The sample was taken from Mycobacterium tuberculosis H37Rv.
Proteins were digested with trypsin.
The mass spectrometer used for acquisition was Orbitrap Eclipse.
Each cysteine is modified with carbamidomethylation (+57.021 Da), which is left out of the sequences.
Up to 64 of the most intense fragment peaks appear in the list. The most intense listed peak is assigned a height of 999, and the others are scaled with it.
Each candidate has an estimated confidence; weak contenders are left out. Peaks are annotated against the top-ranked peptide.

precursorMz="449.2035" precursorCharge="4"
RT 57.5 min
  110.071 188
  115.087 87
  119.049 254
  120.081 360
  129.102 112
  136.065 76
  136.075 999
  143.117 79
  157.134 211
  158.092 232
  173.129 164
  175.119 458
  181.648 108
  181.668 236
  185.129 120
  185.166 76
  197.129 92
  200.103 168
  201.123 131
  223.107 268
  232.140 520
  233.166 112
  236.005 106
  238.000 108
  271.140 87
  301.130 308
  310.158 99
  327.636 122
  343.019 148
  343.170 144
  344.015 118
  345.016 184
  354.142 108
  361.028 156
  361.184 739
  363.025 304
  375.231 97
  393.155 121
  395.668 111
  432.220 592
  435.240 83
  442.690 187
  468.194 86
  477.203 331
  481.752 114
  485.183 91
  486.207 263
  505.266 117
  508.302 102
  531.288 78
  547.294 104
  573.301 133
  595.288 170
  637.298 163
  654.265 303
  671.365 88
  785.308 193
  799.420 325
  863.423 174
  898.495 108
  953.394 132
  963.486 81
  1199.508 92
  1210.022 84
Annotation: immonium H at 110.071 | immonium Y at 136.075 | y1-NH3 at 158.092 | internal SI-CO at 173.129 | y1 at 175.119 | internal SI at 201.123 | y2 at 232.140 | b2 at 301.130 | b5^2 at 327.636 | y3-H2O at 343.170 | internal HTD at 354.142 | y3 at 361.184 | b6^2 at 393.155 | y4 at 432.220 | b7^2 at 442.690 | b8-H2O^2 at 477.203 | internal TDHM at 485.183 | b8^2 at 486.207 | y5 at 595.288 | b5 at 654.265 | b6 at 785.308 | b8-H2O at 953.394 | b10 at 1199.508
What it could be:
1) YHTDHMVSIDYAEGR | 99%
Mods: none; Chemical formula: C77H112N22O26S; Monoisotopic mass: 1792.7839 Da; Error: +0.6 ppm; Share of listed intensity explained: 54%; Cleavages seen: 10 of 14; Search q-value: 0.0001; Taxon: Mycobacterium tuberculosis